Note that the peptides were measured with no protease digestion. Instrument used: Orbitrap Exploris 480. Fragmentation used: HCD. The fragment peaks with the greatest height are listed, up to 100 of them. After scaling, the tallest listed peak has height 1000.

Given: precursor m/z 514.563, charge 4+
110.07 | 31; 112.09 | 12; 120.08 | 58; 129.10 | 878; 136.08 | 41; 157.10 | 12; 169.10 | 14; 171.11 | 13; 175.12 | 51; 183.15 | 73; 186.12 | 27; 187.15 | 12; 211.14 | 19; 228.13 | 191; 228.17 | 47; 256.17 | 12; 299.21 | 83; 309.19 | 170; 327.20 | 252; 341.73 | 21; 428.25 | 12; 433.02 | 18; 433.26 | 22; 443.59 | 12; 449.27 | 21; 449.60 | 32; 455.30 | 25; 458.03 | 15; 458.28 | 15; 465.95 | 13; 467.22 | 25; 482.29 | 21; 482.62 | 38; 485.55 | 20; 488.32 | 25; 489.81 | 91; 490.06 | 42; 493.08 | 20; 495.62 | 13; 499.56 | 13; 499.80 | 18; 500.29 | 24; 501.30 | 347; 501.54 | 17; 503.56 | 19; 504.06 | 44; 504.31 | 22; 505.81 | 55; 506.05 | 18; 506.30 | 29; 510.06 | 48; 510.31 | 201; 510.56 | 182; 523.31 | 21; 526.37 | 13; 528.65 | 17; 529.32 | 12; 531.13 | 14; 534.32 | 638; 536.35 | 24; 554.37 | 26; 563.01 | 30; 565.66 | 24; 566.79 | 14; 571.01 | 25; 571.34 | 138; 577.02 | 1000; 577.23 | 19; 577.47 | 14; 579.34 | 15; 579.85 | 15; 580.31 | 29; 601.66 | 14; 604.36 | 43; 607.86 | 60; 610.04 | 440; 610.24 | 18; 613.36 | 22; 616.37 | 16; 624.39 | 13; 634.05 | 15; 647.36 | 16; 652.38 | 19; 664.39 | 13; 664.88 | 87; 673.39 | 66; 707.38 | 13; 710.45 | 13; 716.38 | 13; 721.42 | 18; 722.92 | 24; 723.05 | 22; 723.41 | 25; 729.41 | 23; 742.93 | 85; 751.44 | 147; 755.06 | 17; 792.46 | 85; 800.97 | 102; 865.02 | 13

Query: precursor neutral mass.
2054.223 Da, obtained as 4 × (m/z − 1.00728).

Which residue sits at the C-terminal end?
Residue: arginine (R).

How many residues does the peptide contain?
Length: 19 residues.

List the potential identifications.
(+42.01)-GKVKVGVNGFGRIGRLVTR - 0.99

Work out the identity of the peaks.
y16(3+) 577.02 | internal-VG-CO 129.10 | y15(3+) 534.32 | y17(3+) 610.04 | y14(3+) 501.30 | b3 327.20 | precursor-NH3(4+) 510.31 | b2 228.13 | precursor-NH3(4+) isotope 510.56 | b3-H2O 309.19 | y14(2+) 751.44 | y15(2+) 800.97 | y18(4+) 489.81 | y12-NH3(2+) 664.88 | y14-NH3(2+) 742.93 | y15-NH3(2+) 792.46 | a3 299.21 | y12(2+) 673.39 | y11-NH3(2+) 607.86 | immonium F 120.08 | y9-NH3(2+) 505.81 | y1 175.12 | precursor-H2O(4+) 510.06 | internal-KV 228.17 | y18(4+) isotope 490.06 | b5 554.37 | b4 455.30 | y4 488.32 | b5-H2O 536.35 | y16(4+) isotope 433.26 | y12(3+) 449.27 | b15(3+) 523.31 | y13(3+) 482.29 | y16(4+) 433.02 | y11(2+) 616.37 | y12-H2O(2+) 664.39 | y16(2+) 865.02 | internal-IG 171.11 | a5 526.37 | immonium R-NH3 112.09 | internal-VGV 256.17 | internal-VG 157.10